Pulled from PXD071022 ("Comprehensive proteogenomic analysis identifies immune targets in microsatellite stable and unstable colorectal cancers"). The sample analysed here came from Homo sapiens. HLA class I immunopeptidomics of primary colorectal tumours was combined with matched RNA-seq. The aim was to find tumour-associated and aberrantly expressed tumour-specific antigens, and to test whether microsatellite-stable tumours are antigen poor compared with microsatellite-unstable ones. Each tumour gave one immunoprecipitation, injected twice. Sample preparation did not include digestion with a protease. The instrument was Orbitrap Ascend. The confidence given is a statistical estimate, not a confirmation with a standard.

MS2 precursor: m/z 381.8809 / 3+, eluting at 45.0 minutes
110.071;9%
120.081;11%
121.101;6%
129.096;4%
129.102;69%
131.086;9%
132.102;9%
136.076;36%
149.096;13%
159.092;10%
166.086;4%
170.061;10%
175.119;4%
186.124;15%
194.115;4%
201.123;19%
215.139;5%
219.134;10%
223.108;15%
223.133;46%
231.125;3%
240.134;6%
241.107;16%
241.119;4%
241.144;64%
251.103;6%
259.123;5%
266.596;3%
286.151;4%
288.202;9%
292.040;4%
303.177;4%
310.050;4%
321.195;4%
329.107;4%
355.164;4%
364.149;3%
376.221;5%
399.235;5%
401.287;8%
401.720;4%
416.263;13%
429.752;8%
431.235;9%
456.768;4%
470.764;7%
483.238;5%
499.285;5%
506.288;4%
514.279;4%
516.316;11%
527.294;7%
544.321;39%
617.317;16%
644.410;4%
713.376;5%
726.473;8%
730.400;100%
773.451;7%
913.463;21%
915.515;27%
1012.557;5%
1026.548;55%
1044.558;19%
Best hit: VEGKWQQRL
ID confidence: confident, 99%
Modified residues: none
Precursor error: +1.1 ppm
Intensity explained: 38%
Bonds covered: 8 of 8
Protein match: BRCA1-A complex subunit RAP80 (UIMC1, Q96RL1)
Position in protein: 604-612
Organism: Homo sapiens
Neutral mass: 1142.621 Da
Order not fixed by the main ion series: none
Assignments:
m/z 132.102: y(1)
m/z 159.092: W immonium
m/z 201.123: a(2)
m/z 288.202: y(2)
m/z 399.235: y(3)-17
m/z 416.263: y(3)
m/z 429.752: y(6)(2+)
m/z 527.294: y(4)-17
m/z 544.321: y(4)
m/z 713.376: y(5)-17
m/z 730.400: y(5)
m/z 915.515: y(7)
m/z 1026.548: y(8)-18
m/z 1044.558: y(8)